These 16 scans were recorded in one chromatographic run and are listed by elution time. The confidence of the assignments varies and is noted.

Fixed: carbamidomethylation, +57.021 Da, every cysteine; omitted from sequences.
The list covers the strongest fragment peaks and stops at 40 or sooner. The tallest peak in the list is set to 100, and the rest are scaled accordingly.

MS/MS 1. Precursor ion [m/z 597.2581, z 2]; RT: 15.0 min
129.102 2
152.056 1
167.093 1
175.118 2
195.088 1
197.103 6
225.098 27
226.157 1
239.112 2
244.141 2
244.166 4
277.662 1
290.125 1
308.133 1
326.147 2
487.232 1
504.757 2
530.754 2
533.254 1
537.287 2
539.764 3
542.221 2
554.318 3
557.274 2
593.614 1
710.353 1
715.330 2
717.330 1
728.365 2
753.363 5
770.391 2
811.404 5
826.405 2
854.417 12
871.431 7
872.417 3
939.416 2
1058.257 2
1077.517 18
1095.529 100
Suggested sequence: SHTSEGPRS[+79.9663]R - very high
Organism: Mus musculus
Peak labels: y1 +R at 175.12, b2 +SH at 225.10, b3 +T at 326.15, b5 +SE at 542.22, y2-H3PO4 at 244.14, y5-H3PO4 at 554.32, y5-H3PO4++ at 277.66, y7-H3PO4 at 770.39, y8-H3PO4 at 871.43, y9-H3PO4++ at 504.76, b3-H2O at 308.13, a2 at 197.10

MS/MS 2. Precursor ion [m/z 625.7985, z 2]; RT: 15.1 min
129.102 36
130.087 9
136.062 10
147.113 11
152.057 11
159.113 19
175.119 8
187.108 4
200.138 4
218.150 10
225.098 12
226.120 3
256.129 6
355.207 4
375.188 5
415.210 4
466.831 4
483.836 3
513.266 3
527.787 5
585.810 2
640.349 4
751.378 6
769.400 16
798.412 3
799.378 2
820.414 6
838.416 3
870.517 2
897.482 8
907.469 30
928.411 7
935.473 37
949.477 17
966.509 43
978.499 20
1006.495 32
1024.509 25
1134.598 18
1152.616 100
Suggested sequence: SVS[+79.9663]KEREHAK - very high
Organism: Mus musculus
Peak labels: y1 +K at 147.11, y2 +A at 218.15, y3 +H at 355.21, y5 +RE at 640.35, y6 +E at 769.40, y7 +K at 897.48, b2 +SV at 187.11, y1-H2O at 129.10, y1-NH3 at 130.09, y2-H2O at 200.14, y6-H2O at 751.38, y8-H3PO4 at 966.51, b3-H3PO4 at 256.13, b5-H3PO4 at 513.27, b7-H3PO4 at 798.41, b8-H3PO4 at 935.47, b9-H3PO4 at 1006.50, a2 at 159.11

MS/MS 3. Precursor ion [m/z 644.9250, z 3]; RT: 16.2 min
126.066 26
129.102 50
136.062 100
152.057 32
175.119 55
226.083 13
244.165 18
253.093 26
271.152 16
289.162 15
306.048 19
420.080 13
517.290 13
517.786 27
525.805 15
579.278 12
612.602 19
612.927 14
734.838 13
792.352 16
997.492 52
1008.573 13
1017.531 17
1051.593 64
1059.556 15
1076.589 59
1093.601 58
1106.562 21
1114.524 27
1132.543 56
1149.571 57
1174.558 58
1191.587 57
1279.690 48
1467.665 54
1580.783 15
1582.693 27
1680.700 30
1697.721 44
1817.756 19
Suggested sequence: HDDGT[+79.9663]QSDSENAGAHRR - moderate / HDDGTQS[+79.9663]DSENAGAHRR - very low
Organism: Mus musculus
Peak labels, assuming the first: y1 +R at 175.12, y9 at 997.49, y15 at 1680.70, b2 +HD at 253.09, y14-H3PO4 at 1467.67, y15-H3PO4 at 1582.69, y16-H3PO4 at 1697.72

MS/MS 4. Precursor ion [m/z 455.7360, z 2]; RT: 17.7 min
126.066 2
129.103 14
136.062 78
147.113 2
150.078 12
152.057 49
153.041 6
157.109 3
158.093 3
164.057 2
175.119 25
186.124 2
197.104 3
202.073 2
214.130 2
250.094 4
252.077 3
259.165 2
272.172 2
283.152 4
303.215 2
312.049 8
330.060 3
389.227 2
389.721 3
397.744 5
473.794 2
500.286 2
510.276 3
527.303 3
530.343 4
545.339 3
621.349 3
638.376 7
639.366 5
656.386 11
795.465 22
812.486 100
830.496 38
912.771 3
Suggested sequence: RGS[+79.9663]GLGKR - high
Organism: Mus musculus
Peak labels: y1 +R at 175.12, y2 +K at 303.22, y5 +GLG at 530.34, b2 +RG at 214.13, y1-H2O at 157.11, y1-NH3 at 158.09, y7-H3PO4 at 656.39, b2-NH3 at 197.10, b3-H3PO4 at 283.15, b6-H3PO4 at 510.28, b7-H3PO4 at 638.38

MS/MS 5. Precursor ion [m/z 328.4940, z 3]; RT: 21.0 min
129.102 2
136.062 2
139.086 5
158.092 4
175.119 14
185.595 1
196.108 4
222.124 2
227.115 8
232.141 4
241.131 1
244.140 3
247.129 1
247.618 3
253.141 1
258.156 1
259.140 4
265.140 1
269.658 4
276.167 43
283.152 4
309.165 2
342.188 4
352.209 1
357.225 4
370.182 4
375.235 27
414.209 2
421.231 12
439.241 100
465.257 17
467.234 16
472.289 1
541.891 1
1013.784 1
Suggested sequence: SRTS[+79.9663]PVTR - moderate / SRT[+79.9663]SPVTR - very low
Organism: Mus musculus
Peak labels, assuming the first: y1 +R at 175.12, y2 +T at 276.17, y3 +V at 375.24, y4 +P at 472.29, b2 +SR at 244.14, y1-NH3 at 158.09, y2-H2O at 258.16, y2-NH3 at 259.14, y3-H2O at 357.23, b2-NH3 at 227.12, b4-H3PO4 at 414.21

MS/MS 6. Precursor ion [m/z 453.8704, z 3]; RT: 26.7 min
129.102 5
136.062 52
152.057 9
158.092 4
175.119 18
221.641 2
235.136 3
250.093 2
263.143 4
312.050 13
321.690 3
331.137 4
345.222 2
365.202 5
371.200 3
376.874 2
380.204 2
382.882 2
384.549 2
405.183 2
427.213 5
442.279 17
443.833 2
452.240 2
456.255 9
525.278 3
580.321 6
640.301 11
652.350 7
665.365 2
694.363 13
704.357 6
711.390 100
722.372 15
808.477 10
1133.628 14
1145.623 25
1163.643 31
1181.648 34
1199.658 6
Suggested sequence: S[+79.9663]RSRPSS[+79.9663]PAVR - low / SRS[+79.9663]RPSS[+79.9663]PAVR - very low
Peak labels, assuming the first: y1 +R at 175.12, y3 +AV at 345.22, y4 +P at 442.28, y4++ at 221.64, y1-NH3 at 158.09, b4-H3PO4++ at 235.14

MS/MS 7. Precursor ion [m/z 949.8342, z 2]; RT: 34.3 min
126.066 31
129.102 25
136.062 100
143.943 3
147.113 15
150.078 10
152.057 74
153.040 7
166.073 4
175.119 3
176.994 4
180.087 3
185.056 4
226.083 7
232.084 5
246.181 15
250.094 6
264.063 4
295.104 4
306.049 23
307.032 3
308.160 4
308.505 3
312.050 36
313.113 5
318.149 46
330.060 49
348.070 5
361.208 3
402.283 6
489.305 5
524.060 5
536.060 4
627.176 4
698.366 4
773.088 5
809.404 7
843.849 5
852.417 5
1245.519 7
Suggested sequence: NSQEDS[+79.9663]EDS[+79.9663]EEKDVK - moderate / NS[+79.9663]QEDSEDS[+79.9663]EEKDVK - very low
Organism: Mus musculus
Peak labels, assuming the first: y1 +K at 147.11, y2 +V at 246.18, y3 +D at 361.21, y4 +K at 489.31, y1-H2O at 129.10, b2-NH3 at 185.06, b3-NH3 at 313.11

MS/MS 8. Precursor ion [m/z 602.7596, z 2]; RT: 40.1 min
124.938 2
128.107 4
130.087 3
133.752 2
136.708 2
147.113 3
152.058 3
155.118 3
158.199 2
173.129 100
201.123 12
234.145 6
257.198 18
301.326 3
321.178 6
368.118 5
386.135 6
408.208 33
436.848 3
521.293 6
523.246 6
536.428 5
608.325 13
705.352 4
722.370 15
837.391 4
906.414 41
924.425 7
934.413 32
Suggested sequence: TVS[+79.9663]DNSLSSSK - high / T[+79.9663]VSDNSLSSSK - very low
Organism: Mus musculus
Peak labels, assuming the first: y1 +K at 147.11, y2 +S at 234.15, y3 +S at 321.18, y4 +S at 408.21, y5 +L at 521.29, y6 +S at 608.33, y7 +N at 722.37, y8 +D at 837.39, b2 +TV at 201.12, b3 +S[+79.9663] at 368.12, y1-NH3 at 130.09, y9-H3PO4 at 906.41, a2 at 173.13

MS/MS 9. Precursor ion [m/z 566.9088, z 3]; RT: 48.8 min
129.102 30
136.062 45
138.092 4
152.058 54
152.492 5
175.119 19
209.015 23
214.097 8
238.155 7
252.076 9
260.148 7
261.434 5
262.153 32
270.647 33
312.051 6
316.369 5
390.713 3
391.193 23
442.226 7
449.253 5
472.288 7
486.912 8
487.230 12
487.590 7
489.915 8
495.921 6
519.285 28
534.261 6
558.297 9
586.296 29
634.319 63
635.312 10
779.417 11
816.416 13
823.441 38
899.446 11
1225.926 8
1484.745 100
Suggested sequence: SRSSS[+79.9663]VTS[+79.9663]IDKESR - very low / S[+79.9663]RSSSVTS[+79.9663]IDKESR - very low / SRSS[+79.9663]SVTS[+79.9663]IDKESR - very low / SRS[+79.9663]SSVTS[+79.9663]IDKESR - very low
Organism: Mus musculus
Peak labels, assuming the first: y1 +R at 175.12, y2 +S at 262.15, y3 +E at 391.19, y4 +K at 519.29, y4++ at 260.15, y5 +D at 634.32, y7-H3PO4 at 816.42, b5-H3PO4 at 487.23, b6-H3PO4 at 586.30

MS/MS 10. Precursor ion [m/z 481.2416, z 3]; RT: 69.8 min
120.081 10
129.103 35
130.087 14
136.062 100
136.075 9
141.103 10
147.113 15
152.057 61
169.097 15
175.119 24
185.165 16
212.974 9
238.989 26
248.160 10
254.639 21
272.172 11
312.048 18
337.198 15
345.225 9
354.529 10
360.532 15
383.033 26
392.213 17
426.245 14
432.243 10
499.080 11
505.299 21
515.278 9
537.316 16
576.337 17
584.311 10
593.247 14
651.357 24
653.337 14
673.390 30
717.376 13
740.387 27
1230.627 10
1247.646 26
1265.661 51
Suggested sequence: SRS[+79.9663]LSASPALGSTK - low / S[+79.9663]RSLSASPALGSTK - very low / SRSLSAS[+79.9663]PALGSTK - very low / SRSLS[+79.9663]ASPALGSTK - very low
Organism: Mus musculus
Peak labels, assuming the first: y1 +K at 147.11, y2 +T at 248.16, y4 +GS at 392.21, y5 +L at 505.30, y6 +A at 576.34, y7 +P at 673.39, y7++ at 337.20, y1-H2O at 129.10, y1-NH3 at 130.09, b4-H3PO4 at 426.25, b5-H2O at 593.25, b6-H3PO4 at 584.31

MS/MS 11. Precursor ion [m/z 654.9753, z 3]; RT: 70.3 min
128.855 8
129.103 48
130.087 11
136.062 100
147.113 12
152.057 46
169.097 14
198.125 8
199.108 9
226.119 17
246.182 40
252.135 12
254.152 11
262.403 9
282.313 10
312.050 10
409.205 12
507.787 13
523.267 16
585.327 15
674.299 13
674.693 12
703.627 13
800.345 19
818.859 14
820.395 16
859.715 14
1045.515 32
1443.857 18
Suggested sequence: APTAALS[+79.9663]PEPQDSKEDVK - moderate / APT[+79.9663]AALSPEPQDSKEDVK - very low
Peak labels, assuming the first: y1 +K at 147.11, y2 +V at 246.18, y7 at 820.40, y9 +PQ at 1045.52, y9++ at 523.27, b2 +AP at 169.10, y1-H2O at 129.10, y1-NH3 at 130.09, b3-H2O at 252.14, b7-H2O at 674.30

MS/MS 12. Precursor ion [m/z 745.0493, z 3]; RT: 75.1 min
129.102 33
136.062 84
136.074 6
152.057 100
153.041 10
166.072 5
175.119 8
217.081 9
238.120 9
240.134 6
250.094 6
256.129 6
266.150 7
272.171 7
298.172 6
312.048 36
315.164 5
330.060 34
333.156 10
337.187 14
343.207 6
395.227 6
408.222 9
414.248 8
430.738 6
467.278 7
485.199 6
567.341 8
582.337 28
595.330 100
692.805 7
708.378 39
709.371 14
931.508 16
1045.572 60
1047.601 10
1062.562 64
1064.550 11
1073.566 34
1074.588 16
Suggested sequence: RAPAAQPPAAAAPSAVGS[+79.9663]PAAAPR - very high
Peak labels: y1 +R at 175.12, y2 +P at 272.17, y3 +A at 343.21, y4 +A at 414.25, y6 +PA at 582.34, b5 at 467.28, b6 +Q at 595.33, b6++ at 298.17, b8++ +PP at 395.23, b9++ +A at 430.74, b10 +A at 931.51, b12 +AA at 1073.57, y8-H3PO4 at 708.38, y12-H3PO4 at 1062.56, int. APS-H2O at 238.12, int. APA at 240.13, int. APS at 256.13, int. PPA at 266.15, int. PPAA at 337.19, int. PPAAA at 408.22

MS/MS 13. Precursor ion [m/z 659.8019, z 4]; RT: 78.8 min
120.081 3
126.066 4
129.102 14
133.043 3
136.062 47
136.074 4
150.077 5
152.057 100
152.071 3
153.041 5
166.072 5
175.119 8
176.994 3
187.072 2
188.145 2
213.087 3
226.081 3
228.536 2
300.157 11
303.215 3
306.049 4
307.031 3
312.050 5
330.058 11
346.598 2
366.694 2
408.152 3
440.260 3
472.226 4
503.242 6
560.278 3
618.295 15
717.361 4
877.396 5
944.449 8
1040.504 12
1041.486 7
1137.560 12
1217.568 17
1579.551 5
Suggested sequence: RNEAFVCKPDPSPPS[+79.9663]PSEEEKR - moderate / RNEAFVCKPDPSPPSPS[+79.9663]EEEKR - very low
Organism: Mus musculus
Peak labels, assuming the first: y1 +R at 175.12, y2 +K at 303.22, b5 at 618.30, b6 +V at 717.36, b7 +C at 877.40, b8++ +K at 503.24, b10 +PD at 1217.57, y8-H3PO4++ at 472.23, y9-H3PO4 at 1040.50, y10-H3PO4 at 1137.56, Imm-F at 120.08, Imm-C(cam) at 133.04

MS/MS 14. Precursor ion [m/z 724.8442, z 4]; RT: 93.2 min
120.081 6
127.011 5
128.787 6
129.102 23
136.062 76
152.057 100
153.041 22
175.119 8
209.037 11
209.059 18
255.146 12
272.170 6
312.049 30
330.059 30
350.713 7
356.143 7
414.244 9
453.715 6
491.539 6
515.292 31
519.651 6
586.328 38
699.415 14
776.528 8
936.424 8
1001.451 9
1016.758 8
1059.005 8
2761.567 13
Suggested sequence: LGS[+79.9663]GPDSEHRKPEEPEDSAVIATAAPR - very low / LGSGPDSEHRKPEEPEDS[+79.9663]AVIATAAPR - very low / LGSGPDS[+79.9663]EHRKPEEPEDSAVIATAAPR - very low
Peak labels, assuming the first: y1 +R at 175.12, y2 +P at 272.17, y4 +AA at 414.24, y5 +T at 515.29, y6 +A at 586.33, y7 +I at 699.42, y2-NH3 at 255.15, int. PEE at 356.14

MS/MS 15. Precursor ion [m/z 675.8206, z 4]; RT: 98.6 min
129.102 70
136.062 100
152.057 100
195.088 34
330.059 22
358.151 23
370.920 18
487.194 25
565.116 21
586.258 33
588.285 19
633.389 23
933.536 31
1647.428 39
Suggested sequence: GHYEVTGS[+79.9663]DDEAGKLQGSGVSLASKK - low / GHYEVT[+79.9663]GSDDEAGKLQGSGVSLASKK - very low
Peak labels, assuming the first: y6 at 633.39, y10 at 933.54, b2 +GH at 195.09, b3 +Y at 358.15, b4 +E at 487.19, b5 +V at 586.26, y1-H2O at 129.10

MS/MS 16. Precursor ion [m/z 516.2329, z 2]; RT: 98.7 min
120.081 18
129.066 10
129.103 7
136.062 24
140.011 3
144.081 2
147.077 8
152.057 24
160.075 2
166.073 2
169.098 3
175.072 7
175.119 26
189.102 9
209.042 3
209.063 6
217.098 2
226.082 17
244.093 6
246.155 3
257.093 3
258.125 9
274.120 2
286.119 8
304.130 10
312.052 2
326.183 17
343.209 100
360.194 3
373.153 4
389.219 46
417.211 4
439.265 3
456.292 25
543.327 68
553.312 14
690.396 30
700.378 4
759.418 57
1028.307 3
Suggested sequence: SSS[+79.9663]FSLPAR - very high
Organism: Mus musculus
Peak labels: y1 +R at 175.12, y2 +A at 246.16, y3 +P at 343.21, y4 +L at 456.29, y5 +S at 543.33, y6 +F at 690.40, b2 +SS at 175.07, y3-NH3 at 326.18, y4-NH3 at 439.27, y7-H3PO4 at 759.42, b3-H3PO4 at 244.09, a2 at 147.08, int. PA at 169.10, Imm-F at 120.08

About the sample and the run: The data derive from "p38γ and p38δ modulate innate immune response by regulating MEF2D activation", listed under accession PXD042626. The biological source of the sample is Mus musculus. Peritoneal macrophage lysate (0.5 mg) reduced with TCEP, alkylated with chloroacetamide, trypsin digested; TiO2 phosphopeptide enrichment, HLB desalting; nano reversed-phase LC 240-min gradient, Q Exactive, top-12 data-dependent HCD; PEAKS search. Proteolysis: trypsin. Spectra from Q Exactive HF.